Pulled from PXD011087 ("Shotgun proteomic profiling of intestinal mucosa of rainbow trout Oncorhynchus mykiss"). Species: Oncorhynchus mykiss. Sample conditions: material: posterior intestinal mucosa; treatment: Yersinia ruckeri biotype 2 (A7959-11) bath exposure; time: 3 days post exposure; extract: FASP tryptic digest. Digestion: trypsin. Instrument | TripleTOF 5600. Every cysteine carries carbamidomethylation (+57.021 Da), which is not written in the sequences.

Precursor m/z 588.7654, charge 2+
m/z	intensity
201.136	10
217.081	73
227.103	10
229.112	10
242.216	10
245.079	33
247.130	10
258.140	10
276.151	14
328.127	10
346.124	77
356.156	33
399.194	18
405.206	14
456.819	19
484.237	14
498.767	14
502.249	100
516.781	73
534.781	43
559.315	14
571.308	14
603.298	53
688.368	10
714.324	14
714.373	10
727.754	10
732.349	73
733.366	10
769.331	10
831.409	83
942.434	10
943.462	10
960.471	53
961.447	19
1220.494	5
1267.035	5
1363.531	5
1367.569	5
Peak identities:
- b2, 217.081
- internal-PE, 227.103
- b3, 346.124
- y4-18, 484.237
- y4, 502.249
- y5, 603.298
- y6-18, 714.324
- y7, 831.409
- y8-18, 942.434
Putative peptide: TDEVETPEEK (prob. 99%)
PTMs: none
Molecular formula: C48H77N11O23
Monoisotopic mass: 1175.5194 Da
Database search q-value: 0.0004
Organism: Oncorhynchus mykiss
Order not shown by the fragments: T1-D2, V4-E5, P7-K10